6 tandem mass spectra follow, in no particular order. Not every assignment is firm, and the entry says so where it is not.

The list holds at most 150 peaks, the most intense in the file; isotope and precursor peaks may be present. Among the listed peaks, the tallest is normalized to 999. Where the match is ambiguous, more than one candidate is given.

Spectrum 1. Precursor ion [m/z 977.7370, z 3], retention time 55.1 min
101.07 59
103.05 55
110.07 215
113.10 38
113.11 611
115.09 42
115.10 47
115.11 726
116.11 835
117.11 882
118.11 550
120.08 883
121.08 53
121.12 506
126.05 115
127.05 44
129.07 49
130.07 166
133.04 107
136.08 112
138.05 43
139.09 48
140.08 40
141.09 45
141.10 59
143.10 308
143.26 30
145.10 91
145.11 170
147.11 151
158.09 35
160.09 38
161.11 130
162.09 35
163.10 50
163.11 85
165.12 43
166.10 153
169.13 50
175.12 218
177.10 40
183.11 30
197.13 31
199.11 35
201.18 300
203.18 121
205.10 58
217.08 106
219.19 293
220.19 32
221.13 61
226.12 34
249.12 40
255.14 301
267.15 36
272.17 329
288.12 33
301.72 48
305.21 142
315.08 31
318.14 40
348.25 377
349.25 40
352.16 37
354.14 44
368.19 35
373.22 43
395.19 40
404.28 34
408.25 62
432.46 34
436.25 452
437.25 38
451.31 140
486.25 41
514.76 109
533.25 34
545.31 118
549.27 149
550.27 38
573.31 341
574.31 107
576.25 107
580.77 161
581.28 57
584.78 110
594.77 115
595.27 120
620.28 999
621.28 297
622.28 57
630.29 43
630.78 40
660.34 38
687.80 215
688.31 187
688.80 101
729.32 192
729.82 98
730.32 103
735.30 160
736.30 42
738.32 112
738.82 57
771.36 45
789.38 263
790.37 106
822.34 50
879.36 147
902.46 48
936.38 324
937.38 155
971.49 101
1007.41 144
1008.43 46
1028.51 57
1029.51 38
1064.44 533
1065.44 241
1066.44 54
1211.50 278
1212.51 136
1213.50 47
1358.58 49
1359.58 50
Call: (itraq8)-MHSEIS(ph)GC(cam)ADTFFGAGGSN(deam)SC(cam)TPR - 90%
Ion assignments: int. GA-CO (101.07) | imm H (110.07) | reporter (113.11) | reporter (115.11) | reporter (116.11) | reporter (117.11) | reporter (118.11) | reporter (121.12) | int. GA (129.07) | imm C(cam) (133.04) | y(1)-NH3 (158.09) | y(1) (175.12) | int. FG-CO (177.10) | int. TP (199.11) | int. FG (205.10) | int. SE (217.08) | int. TF-CO (221.13) | int. TF (249.12) | y(2)-NH3 (255.14) | y(2) (272.17) | int. ADT (288.12) | cleaved tag (305.21) | int. FFG (352.16) | int. HSE (354.14) | y(3) (373.22) | b(4)++ (395.19) | a(1) (408.25) | b(1) (436.25) | b(1) M+1 (437.25) | b(6)-H3PO4++ (486.25) | b(7)-H3PO4++ (514.76) | y(4) (533.25) | a(2) (545.31) | b(2) (573.31) | b(2) M+1 (574.31) | b(8)-H3PO4++ (594.77) | b(8)-H3PO4++ M+1 (595.27) | y(5) (620.28) | y(5) M+1 (621.28) | b(9)-H3PO4++ (630.29) | b(9)-H3PO4++ M+1 (630.78) | b(3) (660.34) | b(10)-H3PO4++ (687.80) | b(10)-H3PO4++ M+1 (688.31) | y(6) (735.30) | b(11)-H3PO4++ (738.32) | b(11)-H3PO4++ M+1 (738.82) | b(4)-H2O (771.36) | b(4) (789.38) | b(4) M+1 (790.37) | y(7) (822.34) | y(8) (879.36) | b(5) (902.46) | y(9) (936.38) | y(9) M+1 (937.38) | b(6)-H3PO4 (971.49) | y(10) (1007.41) | y(10) M+1 (1008.43) | b(7)-H3PO4 (1028.51) | b(7)-H3PO4 M+1 (1029.51) | y(11) (1064.44) | y(11) M+1 (1065.44) | y(11) M+2 (1066.44) | y(12) (1211.50) | y(12) M+1 (1212.51) | y(12) M+2 (1213.50) | y(13) (1358.58) | y(13) M+1 (1359.58)

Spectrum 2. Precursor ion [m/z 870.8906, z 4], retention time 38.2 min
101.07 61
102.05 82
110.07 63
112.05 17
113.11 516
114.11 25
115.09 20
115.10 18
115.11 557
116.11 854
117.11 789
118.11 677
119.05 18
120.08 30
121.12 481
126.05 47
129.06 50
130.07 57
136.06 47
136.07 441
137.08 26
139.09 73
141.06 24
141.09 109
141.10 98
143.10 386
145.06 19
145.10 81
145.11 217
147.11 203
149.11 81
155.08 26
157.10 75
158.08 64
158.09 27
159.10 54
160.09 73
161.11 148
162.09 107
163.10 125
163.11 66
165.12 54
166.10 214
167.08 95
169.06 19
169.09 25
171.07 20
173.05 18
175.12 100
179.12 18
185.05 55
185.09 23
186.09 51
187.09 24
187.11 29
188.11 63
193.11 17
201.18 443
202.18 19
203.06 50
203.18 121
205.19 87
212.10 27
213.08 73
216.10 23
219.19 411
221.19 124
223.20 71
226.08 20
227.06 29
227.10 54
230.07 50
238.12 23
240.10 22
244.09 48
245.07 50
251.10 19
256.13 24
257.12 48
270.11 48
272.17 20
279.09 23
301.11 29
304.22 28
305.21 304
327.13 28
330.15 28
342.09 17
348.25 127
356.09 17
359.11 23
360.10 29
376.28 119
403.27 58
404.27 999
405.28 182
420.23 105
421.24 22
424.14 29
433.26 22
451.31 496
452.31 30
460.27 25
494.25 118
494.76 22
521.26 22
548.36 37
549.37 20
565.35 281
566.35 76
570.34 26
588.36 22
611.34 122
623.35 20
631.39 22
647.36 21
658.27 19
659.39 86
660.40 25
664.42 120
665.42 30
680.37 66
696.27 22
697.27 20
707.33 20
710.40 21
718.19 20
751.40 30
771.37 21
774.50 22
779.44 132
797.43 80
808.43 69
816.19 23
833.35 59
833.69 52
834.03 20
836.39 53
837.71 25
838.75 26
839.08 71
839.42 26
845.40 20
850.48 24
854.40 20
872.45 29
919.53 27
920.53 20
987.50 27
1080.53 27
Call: (itraq8)-VPSAPDGGNYNEDDEDSN(deam)GYDNADVNK(itraq8) - 30% / (itraq8)-VPSAPDGGNYNEDDEDSNGYDN(deam)ADVNK(itraq8) - 20% / (itraq8)-VPSAPDGGNYNEDDEDSNGYDNADVNK(itraq8) via the M+1 peak - 15% / (itraq8)-VPSAPDGGN(deam)YNEDDEDSNGYDNADVNK(itraq8) - 10% / something else - 25%
Ion assignments, taking the likeliest candidate: imm E (102.05) | reporter (113.11) | reporter (114.11) | reporter (115.11) | reporter (116.11) | reporter (117.11) | reporter (118.11) | reporter (121.12) | imm Y (136.07) | imm Y M+1 (137.08) | int. DGG (230.07) | int. PSA (256.13) | int. PDG (270.11) | int. DNA (301.11) | cleaved tag (305.21) | int. PDGG (327.13) | int. NED (359.11) | a(1) (376.28) | b(1) (404.27) | b(1) M+1 (405.28) | y(1) (451.31) | y(1) M+1 (452.31) | y(2) (565.35) | b(3)-H2O (570.34) | b(3) (588.36) | a(4) (631.39) | b(4) (659.39) | y(3) (664.42) | y(3) M+1 (665.42) | y(4) (779.44) | y(5) (850.48)

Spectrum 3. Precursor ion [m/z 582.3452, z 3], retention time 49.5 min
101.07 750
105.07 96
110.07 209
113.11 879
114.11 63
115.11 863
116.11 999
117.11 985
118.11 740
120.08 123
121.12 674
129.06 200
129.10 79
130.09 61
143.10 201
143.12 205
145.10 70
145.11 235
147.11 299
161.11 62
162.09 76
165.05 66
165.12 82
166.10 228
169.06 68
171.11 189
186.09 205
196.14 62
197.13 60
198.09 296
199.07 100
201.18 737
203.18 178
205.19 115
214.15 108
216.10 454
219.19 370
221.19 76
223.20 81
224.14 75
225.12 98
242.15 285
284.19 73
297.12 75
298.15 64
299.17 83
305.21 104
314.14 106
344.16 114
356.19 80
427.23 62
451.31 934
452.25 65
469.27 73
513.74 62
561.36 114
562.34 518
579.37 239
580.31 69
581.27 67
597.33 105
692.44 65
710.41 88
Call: LGLGQQIQSQLQK(itraq8) - 99%
Ion assignments: imm Q (101.07) | reporter (113.11) | reporter (114.11) | reporter (115.11) | reporter (116.11) | reporter (117.11) | reporter (118.11) | reporter (121.12) | a(2) (143.12) | b(2) (171.11) | b(3) (284.19) | int. LGQ (299.17) | cleaved tag (305.21) | int. GQQ (314.14) | int. GLGQ (356.19) | int. LGQQ (427.23) | y(1) (451.31) | b(5)-NH3 (452.25) | y(2)-NH3 (562.34) | y(2) (579.37) | b(6)-NH3 (580.31) | b(6) (597.33) | b(7) (710.41)

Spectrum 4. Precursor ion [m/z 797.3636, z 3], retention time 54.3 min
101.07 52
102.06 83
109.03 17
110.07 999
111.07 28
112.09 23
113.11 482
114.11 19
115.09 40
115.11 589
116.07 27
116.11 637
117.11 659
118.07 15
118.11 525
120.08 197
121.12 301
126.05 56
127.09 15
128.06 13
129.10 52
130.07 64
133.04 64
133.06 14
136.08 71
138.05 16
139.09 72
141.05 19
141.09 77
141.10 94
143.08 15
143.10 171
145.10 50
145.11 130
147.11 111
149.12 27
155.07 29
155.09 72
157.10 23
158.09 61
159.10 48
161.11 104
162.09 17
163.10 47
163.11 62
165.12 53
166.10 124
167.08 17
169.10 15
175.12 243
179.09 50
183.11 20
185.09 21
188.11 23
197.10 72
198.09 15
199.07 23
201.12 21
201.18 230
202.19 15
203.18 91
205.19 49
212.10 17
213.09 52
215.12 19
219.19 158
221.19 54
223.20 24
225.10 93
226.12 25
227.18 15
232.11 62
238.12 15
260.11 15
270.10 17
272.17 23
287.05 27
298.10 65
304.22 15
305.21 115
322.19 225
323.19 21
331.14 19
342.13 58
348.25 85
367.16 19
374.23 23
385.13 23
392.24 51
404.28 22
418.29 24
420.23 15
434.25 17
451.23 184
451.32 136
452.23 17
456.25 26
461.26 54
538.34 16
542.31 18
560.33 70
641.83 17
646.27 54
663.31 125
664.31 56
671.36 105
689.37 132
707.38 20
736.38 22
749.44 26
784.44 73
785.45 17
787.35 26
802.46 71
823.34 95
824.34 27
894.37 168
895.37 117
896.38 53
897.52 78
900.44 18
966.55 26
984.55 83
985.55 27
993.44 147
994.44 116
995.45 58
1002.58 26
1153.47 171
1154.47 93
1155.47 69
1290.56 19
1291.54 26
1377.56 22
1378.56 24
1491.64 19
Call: (itraq8)-SS(ph)VEILSHC(cam)VAC(cam)PDEFR - 90% / (itraq8)-S(ph)SVEILSHC(cam)VAC(cam)PDEFR - 5%
Ion assignments, taking the likeliest candidate: imm E (102.06) | imm H (110.07) | imm H M+1 (111.07) | imm R-NH3 (112.09) | reporter (113.11) | reporter (114.11) | reporter (115.11) | reporter (116.11) | reporter (117.11) | reporter (118.11) | reporter (121.12) | imm C(cam) (133.04) | y(1)-NH3 (158.09) | y(1) (175.12) | int. LS-H2O (183.11) | int. PD-CO (185.09) | int. SH-CO (197.10) | int. LS (201.12) | int. PD (213.09) | int. SH (225.10) | y(3)++ (226.12) | int. IL (227.18) | int. C(cam)V-CO (232.11) | int. C(cam)V (260.11) | int. HC(cam) (298.10) | cleaved tag (305.21) | y(2) (322.19) | y(2) M+1 (323.19) | int. C(cam)VA (331.14) | int. PDE (342.13) | int. SHC(cam) (385.13) | b(1) (392.24) | y(3) (451.23) | y(3) M+1 (452.23) | b(2)-H3PO4 (461.26) | b(3)-H3PO4 (560.33) | y(5)-NH3 (646.27) | y(5) (663.31) | y(5) M+1 (664.31) | b(4)-H3PO4 (689.37) | b(4) (787.35) | b(5)-H3PO4 (802.46) | y(6) (823.34) | y(6) M+1 (824.34) | y(7) (894.37) | y(7) M+1 (895.37) | y(7) M+2 (896.38) | b(5) (900.44) | y(8) (993.44) | y(8) M+1 (994.44) | y(8) M+2 (995.45) | b(7)-H3PO4 (1002.58) | y(9) (1153.47) | y(9) M+1 (1154.47) | y(9) M+2 (1155.47) | y(11) (1377.56) | y(11) M+1 (1378.56)

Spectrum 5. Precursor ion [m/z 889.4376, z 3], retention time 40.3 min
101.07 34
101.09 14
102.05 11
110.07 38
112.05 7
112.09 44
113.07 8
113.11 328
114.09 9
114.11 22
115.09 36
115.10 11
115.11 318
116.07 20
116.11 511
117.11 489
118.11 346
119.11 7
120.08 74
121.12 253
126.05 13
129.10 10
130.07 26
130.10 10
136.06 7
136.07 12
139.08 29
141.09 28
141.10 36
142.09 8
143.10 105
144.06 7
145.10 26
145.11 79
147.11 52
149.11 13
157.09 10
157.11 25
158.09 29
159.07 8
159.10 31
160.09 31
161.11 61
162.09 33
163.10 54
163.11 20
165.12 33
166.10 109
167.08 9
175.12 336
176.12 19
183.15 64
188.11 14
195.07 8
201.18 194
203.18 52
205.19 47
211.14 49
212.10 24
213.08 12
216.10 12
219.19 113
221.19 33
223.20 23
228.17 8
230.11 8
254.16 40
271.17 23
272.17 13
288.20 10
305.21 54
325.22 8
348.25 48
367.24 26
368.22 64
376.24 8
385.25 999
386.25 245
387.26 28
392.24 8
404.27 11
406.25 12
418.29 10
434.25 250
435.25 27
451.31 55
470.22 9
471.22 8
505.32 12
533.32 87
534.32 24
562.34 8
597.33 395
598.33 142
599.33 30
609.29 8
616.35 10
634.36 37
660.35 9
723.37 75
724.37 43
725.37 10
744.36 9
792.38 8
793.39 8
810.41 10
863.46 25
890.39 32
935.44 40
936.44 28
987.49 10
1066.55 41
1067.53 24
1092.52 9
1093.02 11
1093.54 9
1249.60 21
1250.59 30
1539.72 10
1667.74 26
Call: (itraq8)-EVTTQTTNS(ph)PRPIGSDPDPLR via the M+1 peak - 40% / (itraq8)-EVTTQT(ph)TNSPRPIGSDPDPLR via the M+1 peak - 20% / (itraq8)-EVTTQTT(ph)NSPRPIGSDPDPLR via the M+1 peak - 15% / (itraq8)-EVTTQTTNSPRPIGS(ph)DPDPLR via the M+1 peak - 5% / something else - 20%
Ion assignments, taking the likeliest candidate: imm Q (101.07) | imm E (102.05) | imm R-NH3 (112.09) | reporter (113.11) | reporter (114.11) | reporter (115.11) | reporter (116.11) | reporter (117.11) | reporter (118.11) | reporter (119.11) | reporter (121.12) | y(1)-H2O (157.11) | y(1)-NH3 (158.09) | y(1) (175.12) | y(1) M+1 (176.12) | int. PI-CO (183.15) | int. PI (211.14) | int. TQ-H2O (212.10) | int. DP (213.08) | int. TN (216.10) | int. TQ (230.11) | int. PR (254.16) | y(2)-NH3 (271.17) | y(2) (288.20) | y(3)-H2O (367.24) | y(3)-NH3 (368.22) | y(3) (385.25) | y(3) M+1 (386.25) | y(3) M+2 (387.26) | a(1) (406.25) | b(1) (434.25) | b(1) M+1 (435.25) | int. PIGSD (470.22) | a(2) (505.32) | b(2) (533.32) | b(2) M+1 (534.32) | y(5) (597.33) | y(5) M+1 (598.33) | y(5) M+2 (599.33) | b(3)-H2O (616.35) | b(3) (634.36) | y(12)++ (660.35) | b(5) (863.46) | y(10) (1066.55) | y(20)-H3PO4++ (1067.53)

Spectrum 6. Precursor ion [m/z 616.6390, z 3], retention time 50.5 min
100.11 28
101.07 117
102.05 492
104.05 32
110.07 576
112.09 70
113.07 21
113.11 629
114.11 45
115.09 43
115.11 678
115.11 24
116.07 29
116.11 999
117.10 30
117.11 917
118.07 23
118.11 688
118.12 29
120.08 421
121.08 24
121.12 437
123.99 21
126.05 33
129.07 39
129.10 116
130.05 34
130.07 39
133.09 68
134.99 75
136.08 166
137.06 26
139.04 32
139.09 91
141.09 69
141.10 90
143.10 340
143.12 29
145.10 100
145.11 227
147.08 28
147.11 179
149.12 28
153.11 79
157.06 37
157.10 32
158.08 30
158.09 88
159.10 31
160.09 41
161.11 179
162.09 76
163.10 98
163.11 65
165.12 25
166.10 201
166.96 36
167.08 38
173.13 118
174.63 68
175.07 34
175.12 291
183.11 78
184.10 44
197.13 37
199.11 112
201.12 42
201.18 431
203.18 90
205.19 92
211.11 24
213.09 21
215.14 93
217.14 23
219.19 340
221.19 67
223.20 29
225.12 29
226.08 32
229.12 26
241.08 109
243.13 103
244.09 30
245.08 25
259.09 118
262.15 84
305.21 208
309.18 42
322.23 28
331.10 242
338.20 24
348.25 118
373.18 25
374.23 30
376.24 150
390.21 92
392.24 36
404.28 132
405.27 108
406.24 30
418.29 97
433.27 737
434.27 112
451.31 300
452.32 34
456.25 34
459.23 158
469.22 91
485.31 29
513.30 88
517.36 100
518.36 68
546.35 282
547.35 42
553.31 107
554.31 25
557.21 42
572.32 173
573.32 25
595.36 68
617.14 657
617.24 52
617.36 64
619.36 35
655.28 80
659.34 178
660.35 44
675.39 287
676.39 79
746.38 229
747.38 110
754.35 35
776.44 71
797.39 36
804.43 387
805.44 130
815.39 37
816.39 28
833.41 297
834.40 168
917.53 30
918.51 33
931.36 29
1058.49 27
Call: (itraq8)-QLEELSSSLS(ph)QSR - 98%
Ion assignments: imm Q (101.07) | imm E (102.05) | imm R-NH3 (112.09) | reporter (113.11) | reporter (114.11) | reporter (115.11) | reporter (115.11) | reporter (116.11) | reporter (117.10) | reporter (117.11) | reporter (118.11) | reporter (118.12) | reporter (121.12) | y(1)-NH3 (158.09) | y(1) (175.12) | y(2) (262.15) | cleaved tag (305.21) | y(3)-NH3 (373.18) | y(3) (390.21) | a(1) (405.27) | b(1) (433.27) | y(4)-H3PO4 (459.23) | b(2) (546.35) | y(4) (557.21) | y(5)-H3PO4 (572.32) | y(5)-H3PO4 M+1 (573.32) | y(6)-H3PO4 (659.34) | y(6)-H3PO4 M+1 (660.35) | b(3) (675.39) | b(3) M+1 (676.39) | y(7)-H3PO4 (746.38) | y(7)-H3PO4 M+1 (747.38) | a(4) (776.44) | b(4) (804.43) | b(4) M+1 (805.44) | y(8)-H3PO4 (833.41) | b(5) (917.53)

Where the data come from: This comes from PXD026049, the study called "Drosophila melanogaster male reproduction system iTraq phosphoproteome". The sample is from Drosophila melanogaster. Sample details: material: male reproductive system (testis, accessory gland, ejaculatory duct, ejaculatory bulb); extract: TiO2 phosphopeptide enrichment; mixed conditions: Wolbachia wMel-infected and uninfected males, 3 replicates each. Enzyme used for proteolysis: trypsin. Spectra were recorded on Q Exactive HF using HCD fragmentation.